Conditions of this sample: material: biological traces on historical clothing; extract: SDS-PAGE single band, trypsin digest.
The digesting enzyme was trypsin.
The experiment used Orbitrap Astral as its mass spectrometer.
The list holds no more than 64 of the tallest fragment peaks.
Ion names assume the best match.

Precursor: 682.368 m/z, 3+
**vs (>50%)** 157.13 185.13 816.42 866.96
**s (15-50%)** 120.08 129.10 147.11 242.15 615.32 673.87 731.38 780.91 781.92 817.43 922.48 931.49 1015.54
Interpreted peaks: a2 at 157.13 | b2 at 185.13 | y16(2+) at 866.96 | y17-17(2+) at 922.48 | y9 at 1015.54 | y12(2+) at 673.87 | y1-18 at 129.10 | y13(2+) at 731.38 | Imm-F at 120.08 | y1 at 147.11 | internal-LQ at 242.15
Top candidate: ALQSAIDAFLAKPNDETLK
Confidence in the match: tentative
Not ruled out: ALQTAVDAFLAKPNDETLK (speculative)
More than one peptide fits the precursor and some of the fragments.
Observed mass: 2044.082 Da